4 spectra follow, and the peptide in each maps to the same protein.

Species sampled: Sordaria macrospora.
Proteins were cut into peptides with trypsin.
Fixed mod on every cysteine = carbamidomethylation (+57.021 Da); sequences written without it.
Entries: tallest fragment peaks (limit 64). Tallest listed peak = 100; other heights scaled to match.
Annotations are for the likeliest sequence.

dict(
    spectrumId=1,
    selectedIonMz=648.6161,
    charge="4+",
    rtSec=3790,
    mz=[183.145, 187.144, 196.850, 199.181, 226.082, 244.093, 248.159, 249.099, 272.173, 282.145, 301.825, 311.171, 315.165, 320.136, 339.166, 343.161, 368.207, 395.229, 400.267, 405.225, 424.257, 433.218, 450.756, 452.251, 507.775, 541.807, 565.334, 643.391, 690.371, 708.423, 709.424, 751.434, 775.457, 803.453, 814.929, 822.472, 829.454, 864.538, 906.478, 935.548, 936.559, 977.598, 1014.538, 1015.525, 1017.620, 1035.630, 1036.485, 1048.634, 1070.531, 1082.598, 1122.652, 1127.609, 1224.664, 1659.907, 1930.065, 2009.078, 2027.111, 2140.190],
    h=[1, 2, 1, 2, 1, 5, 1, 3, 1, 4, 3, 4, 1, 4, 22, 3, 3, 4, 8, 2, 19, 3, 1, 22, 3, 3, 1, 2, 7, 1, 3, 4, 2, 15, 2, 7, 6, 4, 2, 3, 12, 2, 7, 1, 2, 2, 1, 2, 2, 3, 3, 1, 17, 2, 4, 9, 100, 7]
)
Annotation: 272.173 -> y2 | 400.267 -> y3 | 643.391 -> y5 | 829.454 -> y7 | 1014.538 -> y9 | 507.775 -> y9++ | 1127.609 -> y10 | 1224.664 -> y11 | 1659.907 -> y15 | 1930.065 -> y18 | 2027.111 -> y19 | 2140.190 -> y20 | 282.145 -> b3 | 339.166 -> b4 | 452.251 -> b5 | 565.334 -> b6 | 2009.078 -> y19-H2O | 311.171 -> a4 | 424.257 -> a5 | 315.165 -> GEK internal | 368.207 -> PGGR internal
Leading candidate: (pyro)-QLGGLLPGGRPPQLPLGQGEKDKPR, 0.99

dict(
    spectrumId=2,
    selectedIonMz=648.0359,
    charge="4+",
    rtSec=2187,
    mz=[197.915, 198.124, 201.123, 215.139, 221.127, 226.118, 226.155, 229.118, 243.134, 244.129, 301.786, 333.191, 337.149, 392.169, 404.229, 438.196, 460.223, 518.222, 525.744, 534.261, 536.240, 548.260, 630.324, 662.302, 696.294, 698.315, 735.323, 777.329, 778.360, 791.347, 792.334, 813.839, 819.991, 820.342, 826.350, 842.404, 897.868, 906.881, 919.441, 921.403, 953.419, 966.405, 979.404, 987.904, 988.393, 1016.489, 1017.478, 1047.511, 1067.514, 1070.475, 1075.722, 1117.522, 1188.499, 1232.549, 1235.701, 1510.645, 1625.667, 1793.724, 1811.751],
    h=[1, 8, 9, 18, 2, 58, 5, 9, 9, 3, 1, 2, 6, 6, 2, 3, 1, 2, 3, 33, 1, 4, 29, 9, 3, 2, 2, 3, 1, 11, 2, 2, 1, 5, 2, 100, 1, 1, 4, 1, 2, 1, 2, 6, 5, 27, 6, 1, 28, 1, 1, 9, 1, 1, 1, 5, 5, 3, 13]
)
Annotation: 392.169 -> y3 | 548.260 -> y5 | 662.302 -> y6 | 791.347 -> y7 | 919.441 -> y8 | 460.223 -> y8++ | 1016.489 -> y9 | 1117.522 -> y10 | 1232.549 -> y11 | 698.315 -> y12++ | 1510.645 -> y13 | 1625.667 -> y14 | 1811.751 -> y15 | 987.904 -> y16++ | 243.134 -> b2 | 778.360 -> b6 | 1793.724 -> y15-H2O | 897.868 -> y15-NH3++ | 979.404 -> y16-NH3++ | 215.139 -> a2
Leading candidate: IEEDKYWDDYDTPKENGVGCR, 0.99
Probably mixed in: VEPQPDPEAWK, charge 2, m/z 648.32; its peaks: 229.118 -> b2 | 333.191 -> y2 | 404.229 -> y3 | 630.324 -> y5 | 842.404 -> y7 | 1067.514 -> y9

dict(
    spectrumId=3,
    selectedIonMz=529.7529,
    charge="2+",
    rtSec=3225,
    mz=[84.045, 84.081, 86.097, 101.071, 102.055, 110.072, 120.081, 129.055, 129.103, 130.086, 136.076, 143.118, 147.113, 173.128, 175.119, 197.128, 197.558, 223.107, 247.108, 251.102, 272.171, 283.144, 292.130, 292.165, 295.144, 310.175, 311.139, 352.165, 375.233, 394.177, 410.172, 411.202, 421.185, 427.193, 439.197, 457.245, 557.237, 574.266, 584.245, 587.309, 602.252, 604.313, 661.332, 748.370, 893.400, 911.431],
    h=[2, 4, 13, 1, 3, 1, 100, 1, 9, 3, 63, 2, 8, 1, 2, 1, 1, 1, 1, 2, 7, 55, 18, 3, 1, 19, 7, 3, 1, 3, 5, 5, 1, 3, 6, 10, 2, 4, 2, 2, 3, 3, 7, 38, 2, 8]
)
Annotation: 147.113 -> y1 | 310.175 -> y2 | 457.245 -> y3 | 604.313 -> y4 | 661.332 -> y5 | 748.370 -> y6 | 911.431 -> y7 | 311.139 -> b2 | 602.252 -> b5 | 129.103 -> y1-H2O | 130.086 -> y1-NH3 | 292.165 -> y2-H2O | 584.245 -> b5-H2O | 283.144 -> a2 | 574.266 -> a5 | 223.107 -> YS-CO internal | 251.102 -> YS internal | 292.130 -> SGF internal | 295.144 -> FF internal | 352.165 -> GFF internal | 439.197 -> SGFF internal | 84.081 -> Imm-K-NH3 | 120.081 -> Imm-F | 136.076 -> Imm-Y
Leading candidate: FYSGFFYK, 0.99

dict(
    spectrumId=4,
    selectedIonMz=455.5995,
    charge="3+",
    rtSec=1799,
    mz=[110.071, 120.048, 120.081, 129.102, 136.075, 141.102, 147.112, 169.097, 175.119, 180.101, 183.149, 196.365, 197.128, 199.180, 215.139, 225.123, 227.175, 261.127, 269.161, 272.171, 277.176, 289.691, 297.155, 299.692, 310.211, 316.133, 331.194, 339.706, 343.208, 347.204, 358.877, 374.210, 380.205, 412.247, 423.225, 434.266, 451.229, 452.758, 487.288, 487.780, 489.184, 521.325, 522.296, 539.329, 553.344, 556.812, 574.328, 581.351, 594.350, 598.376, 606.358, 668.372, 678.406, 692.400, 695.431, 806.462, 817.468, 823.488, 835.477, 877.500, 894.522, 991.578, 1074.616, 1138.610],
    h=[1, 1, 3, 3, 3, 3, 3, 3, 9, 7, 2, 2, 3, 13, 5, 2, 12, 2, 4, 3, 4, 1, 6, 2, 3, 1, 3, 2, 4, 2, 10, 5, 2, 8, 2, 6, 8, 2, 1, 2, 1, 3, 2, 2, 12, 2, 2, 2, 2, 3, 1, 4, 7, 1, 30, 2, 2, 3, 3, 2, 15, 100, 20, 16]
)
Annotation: 175.119 -> y1 | 598.376 -> y5 | 299.692 -> y5++ | 695.431 -> y6 | 823.488 -> y8 | 412.247 -> y8++ | 894.522 -> y9 | 991.578 -> y10 | 1138.610 -> y11 | 227.175 -> b2 | 374.210 -> b3 | 581.351 -> y5-NH3 | 678.406 -> y6-NH3 | 339.706 -> y6-NH3++ | 806.462 -> y8-NH3 | 877.500 -> y9-NH3 | 487.780 -> y10-NH3++ | 1074.616 -> y11-CH4SO | 310.211 -> b3-CH4SO | 606.358 -> b7-CH4SO | 199.180 -> a2 | 434.266 -> precursor-CH4SO+++ | 141.102 -> PA-CO internal | 169.097 -> PA internal | 261.127 -> LM(ox) internal | 297.155 -> PAGA internal | 316.133 -> M(ox)PA internal
Leading candidate: ILM(ox)PAGAPPGIRR, 0.99

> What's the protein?
Uncharacterized protein (SMACR_02037, A0A8S8ZXK6).

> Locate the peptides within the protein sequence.
QLGGLLPGGRPPQLPLGQGEKDKPR (6-30), ILMPAGAPPGIRR (84-96), FYSGFFYK (225-232), IEEDKYWDDYDTPKENGVGCR (452-472).

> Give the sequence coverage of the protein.
The peptides include 67 of the 503 residues of the protein (13%).